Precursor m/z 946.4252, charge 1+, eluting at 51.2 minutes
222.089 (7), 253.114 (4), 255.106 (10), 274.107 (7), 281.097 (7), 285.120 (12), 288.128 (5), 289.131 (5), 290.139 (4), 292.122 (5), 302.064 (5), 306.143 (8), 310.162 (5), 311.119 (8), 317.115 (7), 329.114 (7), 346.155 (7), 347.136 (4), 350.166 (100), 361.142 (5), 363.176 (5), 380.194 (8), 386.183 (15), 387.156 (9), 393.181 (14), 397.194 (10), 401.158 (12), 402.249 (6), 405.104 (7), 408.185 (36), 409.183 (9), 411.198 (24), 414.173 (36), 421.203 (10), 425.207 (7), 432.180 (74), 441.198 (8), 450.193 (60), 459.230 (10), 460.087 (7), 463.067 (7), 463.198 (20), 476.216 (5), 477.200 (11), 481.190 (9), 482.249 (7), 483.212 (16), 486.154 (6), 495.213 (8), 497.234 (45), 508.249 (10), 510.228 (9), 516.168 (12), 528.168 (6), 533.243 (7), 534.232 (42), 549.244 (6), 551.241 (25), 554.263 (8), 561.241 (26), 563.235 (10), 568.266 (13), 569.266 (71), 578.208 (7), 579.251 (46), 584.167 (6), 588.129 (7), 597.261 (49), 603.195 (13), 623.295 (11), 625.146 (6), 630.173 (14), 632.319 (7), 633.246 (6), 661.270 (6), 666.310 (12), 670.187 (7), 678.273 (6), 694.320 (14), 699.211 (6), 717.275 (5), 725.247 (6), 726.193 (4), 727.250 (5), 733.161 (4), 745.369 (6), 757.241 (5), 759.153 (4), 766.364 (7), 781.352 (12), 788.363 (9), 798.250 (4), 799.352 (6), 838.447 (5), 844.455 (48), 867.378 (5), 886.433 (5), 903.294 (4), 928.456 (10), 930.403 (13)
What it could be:
1) SAFSGFPSF (prob. 99%)
Formula: C46H59N9O13 | Error: -5.6 ppm | Backbone bonds with an ion: 7 of 8 | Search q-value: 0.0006 | Protein match: DnaJ homolog subfamily B member 6 (DNAJB6, O75190) | Protein's organism: Homo sapiens | Order not shown by the fragments: S1-A2
Peak labels:
mz,ion
350.166,y3
432.180,b5-H2O
569.266,a6
450.193,b5
597.261,b6
579.251,b6-H2O
497.234,y4
694.320,b7
393.181,b4
781.352,b8
623.295,y6-H2O
788.363,y7
554.263,y5
306.143,b3
292.122,internal FSG
253.114,y2

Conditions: The material is from Homo sapiens. Prep note: protease digestion skipped. Data acquired on Bruker Daltonics timsTOF series.